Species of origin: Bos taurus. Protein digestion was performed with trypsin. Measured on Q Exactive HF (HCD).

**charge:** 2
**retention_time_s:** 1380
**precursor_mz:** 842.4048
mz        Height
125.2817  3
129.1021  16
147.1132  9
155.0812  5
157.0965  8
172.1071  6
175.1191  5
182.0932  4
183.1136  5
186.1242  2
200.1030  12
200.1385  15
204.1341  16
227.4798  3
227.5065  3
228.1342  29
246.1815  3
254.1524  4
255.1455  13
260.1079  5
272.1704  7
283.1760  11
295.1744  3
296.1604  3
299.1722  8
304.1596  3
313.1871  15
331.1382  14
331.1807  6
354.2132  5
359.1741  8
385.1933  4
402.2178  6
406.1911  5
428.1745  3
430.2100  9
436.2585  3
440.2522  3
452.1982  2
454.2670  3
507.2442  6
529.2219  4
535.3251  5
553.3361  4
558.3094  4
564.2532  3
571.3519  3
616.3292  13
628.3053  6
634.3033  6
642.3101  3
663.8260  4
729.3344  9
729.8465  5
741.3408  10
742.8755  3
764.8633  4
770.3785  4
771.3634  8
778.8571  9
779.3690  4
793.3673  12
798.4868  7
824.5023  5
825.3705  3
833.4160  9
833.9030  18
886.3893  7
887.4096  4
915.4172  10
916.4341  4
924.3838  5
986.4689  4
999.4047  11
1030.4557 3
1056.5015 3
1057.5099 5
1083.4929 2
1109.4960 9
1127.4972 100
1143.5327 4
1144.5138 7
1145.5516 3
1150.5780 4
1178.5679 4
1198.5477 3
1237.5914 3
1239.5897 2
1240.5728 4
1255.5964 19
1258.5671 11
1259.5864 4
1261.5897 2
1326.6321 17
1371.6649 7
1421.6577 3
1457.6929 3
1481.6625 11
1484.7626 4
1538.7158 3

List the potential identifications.
* QALLN(deam)SAVDHGSDEVK, probability 85%
* none of these, probability 15%

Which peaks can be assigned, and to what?
129.1021 (y1-H2O), 147.1132 (y1), 172.1071 (a2), 182.0932 (b2-H2O), 200.1030 (b2), 246.1815 (y2), 295.1744 (b3-H2O), 296.1604 (b3-NH3), 313.1871 (b3), 634.3033 (y6), 742.8755 (y14++), 771.3634 (y7), 833.4160 (p-H2O++), 833.9030 (p-NH3++), 886.3893 (y8), 1056.5015 (y10), 1143.5327 (y11), 1258.5671 (y12), 1371.6649 (y13), 1538.7158 (y15-NH3)

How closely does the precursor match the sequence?
Calculated m/z 842.4128 implies an error of -9.6 ppm.

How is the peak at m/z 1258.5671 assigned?
The peak at m/z 1258.5671 is the ion y12, which here means the last 12 residues (NSAVDHGSDEVK), charge 1+.